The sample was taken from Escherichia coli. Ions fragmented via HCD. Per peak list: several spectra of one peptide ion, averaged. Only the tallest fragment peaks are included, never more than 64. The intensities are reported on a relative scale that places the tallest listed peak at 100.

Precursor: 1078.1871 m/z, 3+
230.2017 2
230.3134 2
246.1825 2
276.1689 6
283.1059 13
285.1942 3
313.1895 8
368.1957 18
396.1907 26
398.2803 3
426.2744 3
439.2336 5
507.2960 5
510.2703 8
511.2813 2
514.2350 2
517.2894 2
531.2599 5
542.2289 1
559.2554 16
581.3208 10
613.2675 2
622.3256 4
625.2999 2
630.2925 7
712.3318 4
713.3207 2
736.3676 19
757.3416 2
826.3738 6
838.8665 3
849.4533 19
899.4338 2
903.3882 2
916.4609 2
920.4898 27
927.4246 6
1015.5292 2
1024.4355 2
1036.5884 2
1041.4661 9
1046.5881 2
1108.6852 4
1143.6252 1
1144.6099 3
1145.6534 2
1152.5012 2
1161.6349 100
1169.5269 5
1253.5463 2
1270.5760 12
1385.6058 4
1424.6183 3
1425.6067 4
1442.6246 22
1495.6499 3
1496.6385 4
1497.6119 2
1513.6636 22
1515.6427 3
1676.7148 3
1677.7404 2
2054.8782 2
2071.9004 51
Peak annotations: 246.1825 y2 | 507.2960 y4 | 622.3256 y5 | 736.3676 y6 | 849.4533 y7 | 920.4898 y8 | 517.2894 y9(2+) | 1161.6349 y11 | 581.3208 y11(2+) | 1424.6183 b13 | 1143.6252 y11-H2O | 1144.6099 y11-NH3 | 313.1895 internal AGIA | 1425.6067 b13 isotope
Ranked matches:
1) DVVSTDFNGEVC[Carbamidomethyl]TSVFDAKAGIALNDNFVK (confidence 0.90)
Modified residues: carbamidomethylation on C12; Formula: C141H218N36O49S; Matched intensity: 40%; Bond coverage: 9 of 29; Protein: Glyceraldehyde-3-phosphate dehydrogenase A (gapA, P0A9B2); Location: 278-307; Species: Escherichia coli; Order not shown by the fragments: D1-T13, S14-K19, A20-G21, N27-F28, V29-K30